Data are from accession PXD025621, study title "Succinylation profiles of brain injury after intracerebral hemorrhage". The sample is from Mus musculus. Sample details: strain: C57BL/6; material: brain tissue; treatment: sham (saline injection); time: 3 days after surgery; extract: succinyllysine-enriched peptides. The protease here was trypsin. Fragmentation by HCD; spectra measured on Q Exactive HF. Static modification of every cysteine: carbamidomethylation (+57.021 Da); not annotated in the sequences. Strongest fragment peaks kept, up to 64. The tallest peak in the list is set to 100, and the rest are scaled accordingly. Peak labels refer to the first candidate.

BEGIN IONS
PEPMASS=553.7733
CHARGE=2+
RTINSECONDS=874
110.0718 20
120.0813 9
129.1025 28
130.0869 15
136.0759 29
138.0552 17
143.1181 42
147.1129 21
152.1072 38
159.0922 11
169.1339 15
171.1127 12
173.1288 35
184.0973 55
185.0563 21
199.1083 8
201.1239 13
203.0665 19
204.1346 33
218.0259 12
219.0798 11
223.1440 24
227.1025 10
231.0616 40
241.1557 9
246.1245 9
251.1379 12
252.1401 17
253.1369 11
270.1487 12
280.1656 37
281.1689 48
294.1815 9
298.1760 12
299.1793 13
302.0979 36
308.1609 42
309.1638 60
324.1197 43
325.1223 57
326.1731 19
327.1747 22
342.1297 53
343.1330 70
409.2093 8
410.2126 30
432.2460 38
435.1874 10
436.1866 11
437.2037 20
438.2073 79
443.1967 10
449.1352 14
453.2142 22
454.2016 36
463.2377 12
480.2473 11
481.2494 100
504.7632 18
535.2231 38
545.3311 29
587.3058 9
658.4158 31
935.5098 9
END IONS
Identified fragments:
y1 +K	147.1129
y2 +G	204.1346
y3 +K[+100.0160]	432.2460
y4 +L	545.3311
y5 +L	658.4158
b2 +DD	231.0616
b3 +A	302.0979
b4 +M[+15.9949]	449.1352
y1-H2O	129.1025
y1-NH3	130.0869
a2	203.0665
ID: DDAM[+15.9949]LLK[+100.0160]GK 99%
Modifications: oxidation on M4 and succinylation on K7 | Calculated mass: 1105.5325 Da | Precursor mass error: -0.4 ppm